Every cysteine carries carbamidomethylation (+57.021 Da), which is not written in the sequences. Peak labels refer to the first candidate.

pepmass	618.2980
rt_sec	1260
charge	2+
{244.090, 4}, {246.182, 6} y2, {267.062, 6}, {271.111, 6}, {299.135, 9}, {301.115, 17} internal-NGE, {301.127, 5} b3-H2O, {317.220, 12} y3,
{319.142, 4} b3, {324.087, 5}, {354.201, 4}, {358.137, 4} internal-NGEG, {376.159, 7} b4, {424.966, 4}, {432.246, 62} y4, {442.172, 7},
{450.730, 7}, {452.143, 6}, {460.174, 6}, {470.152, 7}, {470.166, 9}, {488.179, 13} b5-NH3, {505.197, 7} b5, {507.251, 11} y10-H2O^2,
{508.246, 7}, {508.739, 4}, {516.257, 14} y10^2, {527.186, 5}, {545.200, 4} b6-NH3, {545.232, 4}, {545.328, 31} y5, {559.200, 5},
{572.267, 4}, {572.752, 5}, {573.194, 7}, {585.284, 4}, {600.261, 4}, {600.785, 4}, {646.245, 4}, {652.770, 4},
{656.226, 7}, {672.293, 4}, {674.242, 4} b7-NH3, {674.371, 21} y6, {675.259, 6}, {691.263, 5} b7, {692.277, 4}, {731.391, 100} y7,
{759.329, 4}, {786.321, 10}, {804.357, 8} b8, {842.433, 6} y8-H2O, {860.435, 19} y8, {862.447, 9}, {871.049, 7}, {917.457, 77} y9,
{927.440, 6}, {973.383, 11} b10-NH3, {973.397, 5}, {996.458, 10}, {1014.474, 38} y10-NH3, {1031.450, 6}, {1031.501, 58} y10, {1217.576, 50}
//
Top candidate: GFNGEGEIN(+0.98)AVK (firm)
Elemental formula: C53H82N14O20 | Calculated mass: 1234.5830 Da | Explained intensity: 67% | Cleavages seen: 9 of 11 | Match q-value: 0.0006 | Organism: Caulobacter vibrioides | Order taken from the database: G1-F2, V11-K12

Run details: The sample material stems from Caulobacter vibrioides NA1000. The sample: strain: NA1000; medium: PYE. Digestion protease: trypsin. MS/MS acquired on timsTOF Pro.